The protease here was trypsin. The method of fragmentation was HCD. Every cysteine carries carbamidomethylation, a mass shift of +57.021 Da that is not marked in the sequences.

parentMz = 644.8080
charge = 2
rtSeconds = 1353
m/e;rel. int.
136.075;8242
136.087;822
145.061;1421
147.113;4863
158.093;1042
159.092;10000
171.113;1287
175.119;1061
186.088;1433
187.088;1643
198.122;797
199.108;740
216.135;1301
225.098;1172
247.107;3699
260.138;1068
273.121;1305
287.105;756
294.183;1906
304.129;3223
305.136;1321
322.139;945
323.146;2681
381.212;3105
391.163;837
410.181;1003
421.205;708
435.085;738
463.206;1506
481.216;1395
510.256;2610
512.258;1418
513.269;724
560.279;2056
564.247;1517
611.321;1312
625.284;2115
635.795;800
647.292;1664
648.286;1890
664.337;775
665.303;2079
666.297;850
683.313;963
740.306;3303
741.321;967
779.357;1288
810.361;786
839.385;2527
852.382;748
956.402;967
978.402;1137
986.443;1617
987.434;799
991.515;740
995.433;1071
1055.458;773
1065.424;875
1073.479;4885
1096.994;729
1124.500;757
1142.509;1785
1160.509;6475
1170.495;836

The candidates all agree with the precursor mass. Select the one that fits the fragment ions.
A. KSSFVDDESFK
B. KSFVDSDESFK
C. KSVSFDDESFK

Choice A, KSSFVDDESFK. The number of matched b and y ions is 15 for A, 12 for B and 13 for C.

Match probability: 99%
Peak labels:
ion	m/z
y1	147.11
b2-18	198.12
b2-17	199.11
b2	216.14
y2	294.18
int. SSF-18	304.13
int. SSF	322.14
y3	381.21
int. SSFV	421.21
y4	510.26
y5	625.28
precursor-18^2	635.80
b6-17	647.29
b6	664.34
y6	740.31
b7	779.36
y7	839.39
b9-17	978.40
y8	986.44
b9	995.43
y9-18	1055.46
y9	1073.48
b10-18	1124.50
b10	1142.51
y10	1160.51